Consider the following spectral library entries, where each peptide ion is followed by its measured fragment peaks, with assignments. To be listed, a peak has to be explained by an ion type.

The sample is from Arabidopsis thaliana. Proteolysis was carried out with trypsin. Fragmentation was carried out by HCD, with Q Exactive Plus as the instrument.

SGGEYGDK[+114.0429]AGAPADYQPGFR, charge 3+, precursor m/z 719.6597
101.072=4 [imm Q];
102.055=5 [imm E];
117.066=5 [a2+];
129.066=4 [AG internal];
136.076=25 [imm Y];
141.102=24 [AP-CO internal];
145.061=15 [b2+];
169.097=20 [AP internal];
175.119=10 [y1+];
187.071=21 [GE internal];
202.082=23 [b3+];
238.634=6 [y4++];
244.093=8 [GGE internal];
284.124=35 [PAD internal];
292.129=4 [YQ internal];
303.130=10 [a4+];
313.114=8 [b4-H2O+];
331.125=26 [b4+];
350.134=5 [GEY internal];
371.205=4 [K[+114.0429]AG internal];
379.209=6 [y3+];
415.193=6 [GDK[+114.0429] internal];
442.242=18 [K[+114.0429]AGA internal];
447.188=7 [PADY internal];
459.236=10 [y4-NH3+];
466.193=6 [a5+];
476.262=100 [y4+];
486.231=10 [GDK[+114.0429]A internal];
494.186=7 [b5+];
525.754=93 [y9++];
575.247=13 [PADYQ internal];
578.258=6 [YGDK[+114.0429] internal];
587.296=6 [y5-NH3+];
604.322=22 [y5+];
666.234=5 [b7+];
767.384=45 [y6+];
882.410=54 [y7+];
908.372=5 [b8+];
953.448=42 [y8+];
979.411=6 [b9+];
1036.437=6 [b10+];
1050.500=96 [y9+];
1089.457=8 [b11-H2O+];
1107.471=23 [b11+];
1121.537=5 [y10+];
1178.559=17 [y11+];
1249.600=6 [y12+]
Match confidence: 99%

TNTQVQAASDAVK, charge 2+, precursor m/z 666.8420
101.071=16 [imm Q];
129.102=48 [y1-H2O+];
130.087=20 [y1-NH3+];
147.112=35 [y1+];
216.098=100 [b2+];
230.113=29 [AAS internal];
271.140=17 [QAA internal];
317.145=36 [b3+];
427.190=20 [b4-H2O+];
428.176=17 [b4-NH3+];
519.278=23 [y5+];
590.312=32 [y6+];
657.826=27 [p-H2O++];
658.328=31 [p-NH3++];
661.346=66 [y7+];
772.373=24 [y8-NH3+];
789.413=77 [y8+];
888.475=97 [y9+];
1016.528=35 [y10+];
1117.572=40 [y11+]
Match confidence: 99%

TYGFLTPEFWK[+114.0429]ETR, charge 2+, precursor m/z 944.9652
120.080=11 [imm F];
136.075=8 [imm Y];
175.118=6 [y1+];
177.101=3 [GF-CO internal];
187.143=4 [LT-CO internal];
205.096=4 [GF internal];
215.138=7 [LT internal];
237.121=22 [a2+];
261.158=3 [FL internal];
265.117=15 [b2+];
276.165=5 [y2+];
304.127=2 [b3-H2O+];
318.179=6 [GFL internal];
322.137=25 [b3+];
344.194=2 [FLT-H2O internal];
362.204=2 [FLT internal];
368.158=6 [YGF internal];
405.211=4 [y3+];
419.227=9 [GFLT internal];
441.210=16 [a4+];
451.195=5 [b4-H2O+];
469.204=11 [b4+];
481.241=2 [YGFL internal];
554.298=5 [a5+];
564.279=7 [b5-H2O+];
582.286=5 [b5+];
603.796=14 [y8++];
654.319=7 [y9++];
655.336=4 [a6+];
665.326=8 [b6-H2O+];
683.338=5 [b6+];
775.389=3 [y11-H2O++];
803.900=3 [y12-H2O++];
812.902=2 [y12++];
833.421=6 [y5+];
935.952=4 [p-H2O++];
980.493=6 [y6+];
1109.526=3 [y7+];
1189.554=2 [y8-NH3+];
1206.583=100 [y8+];
1290.606=2 [y9-NH3+];
1307.630=39 [y9+];
1420.713=17 [y10+];
1624.799=5 [y12+]
Match confidence: 99%

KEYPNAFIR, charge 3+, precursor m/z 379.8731
120.081=54 [imm F];
136.075=13 [imm Y];
158.092=6 [y1-NH3+];
175.119=45 [y1+];
191.117=5 [AF-CO internal];
212.102=25 [PN internal];
218.139=5 [y3++];
219.112=4 [AF internal];
240.134=10 [b2-H2O+];
258.144=8 [b2+];
271.176=10 [y2-NH3+];
283.139=6 [PNA internal];
288.202=100 [y2+];
403.196=15 [b3-H2O+];
421.207=42 [b3+];
435.271=41 [y3+];
506.307=26 [y4+];
518.260=10 [b4+];
603.328=6 [y5-NH3+];
615.279=4 [b5-NH3+];
620.350=6 [y5+];
632.301=12 [b5+];
686.312=8 [b6-NH3+];
703.339=4 [b6+]
Match confidence: 99%

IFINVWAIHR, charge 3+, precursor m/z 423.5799
110.072=18 [imm H];
120.080=100 [imm F];
159.091=33 [imm W];
175.118=29 [y1+];
186.122=18 [NV-CO internal];
214.117=5 [NV internal];
228.133=27 [IN internal];
233.164=68 [a2+];
261.159=26 [b2+];
312.176=11 [y2+];
327.203=4 [INV internal];
341.692=7 [y5++];
375.201=13 [FIN internal];
391.227=5 [y6++];
425.258=17 [y3+];
448.247=8 [y7++];
496.297=45 [y4+];
587.357=4 [b5+];
682.377=50 [y5+];
781.443=17 [y6+];
895.481=27 [y7+]
Match confidence: 99%